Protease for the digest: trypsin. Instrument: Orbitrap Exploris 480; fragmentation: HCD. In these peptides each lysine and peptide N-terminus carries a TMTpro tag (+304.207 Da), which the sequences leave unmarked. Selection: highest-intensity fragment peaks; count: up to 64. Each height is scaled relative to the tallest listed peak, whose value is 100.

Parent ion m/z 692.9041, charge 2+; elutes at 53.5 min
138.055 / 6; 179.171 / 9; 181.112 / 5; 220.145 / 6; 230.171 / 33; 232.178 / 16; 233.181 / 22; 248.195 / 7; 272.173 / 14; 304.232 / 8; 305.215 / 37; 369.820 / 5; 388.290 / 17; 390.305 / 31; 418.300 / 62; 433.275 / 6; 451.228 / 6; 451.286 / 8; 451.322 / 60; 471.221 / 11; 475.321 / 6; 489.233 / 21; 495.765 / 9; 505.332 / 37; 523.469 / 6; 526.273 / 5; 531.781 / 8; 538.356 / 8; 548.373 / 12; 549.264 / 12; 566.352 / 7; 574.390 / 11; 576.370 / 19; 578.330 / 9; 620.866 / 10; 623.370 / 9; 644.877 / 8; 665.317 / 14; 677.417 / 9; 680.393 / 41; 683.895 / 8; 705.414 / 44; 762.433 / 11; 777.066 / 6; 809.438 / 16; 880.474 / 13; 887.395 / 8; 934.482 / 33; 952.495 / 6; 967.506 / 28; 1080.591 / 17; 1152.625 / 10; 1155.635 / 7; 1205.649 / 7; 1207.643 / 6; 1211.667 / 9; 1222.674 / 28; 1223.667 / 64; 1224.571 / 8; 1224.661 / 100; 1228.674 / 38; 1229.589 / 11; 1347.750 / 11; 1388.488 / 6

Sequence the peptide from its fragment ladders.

For precursor m/z 692.9041 and charge 2+: neutral mass 1383.794 Da.

For the y series, read from the C-terminus and start from water plus a proton (19.018):
y1 451.322: +432.304 = K(+304.21)
y2 566.352: +115.030 = D
y3 623.370: +57.018 = G
y4 680.393: +57.023 = G
y5 809.438: +129.045 = E
y6 880.474: +71.036 = A
y7 967.506: +87.032 = S
How far from the last y ion to MH+? 417.29 = L/I with the terminal +304.21

From the N-terminus, the b series, with one proton (1.007) as its origin:
b1 418.300: +417.293 = L/I with the terminal +304.21
b2 505.332: +87.032 = S
b3 576.370: +71.038 = A
b4 705.414: +129.044 = E
b5 762.433: +57.019 = G
b7 934.482: +172.049 = perhaps D + G (order unknown)
Gap between the last b ion and the whole peptide (MH+, less water): 432.31 = K(+304.21)

We match the spectrum to LSAEGGDK, calculated mass 1383.785 Da. Telling L from I takes more than these masses.

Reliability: 99%
Fragment annotation: 418.300 (b1) | 451.322 (y1) | 705.414 (b4) | 680.393 (y4) | 505.332 (b2) | 305.215 (intact tag) | 934.482 (b7) | 390.305 (a1) | 967.506 (y7) | 576.370 (b3) | 809.438 (y5) | 880.474 (y6) | 548.373 (a3) | 762.433 (b5) | 623.370 (y3) | 677.417 (a4) | 683.895 (precursor-H2O^2) | 566.352 (y2)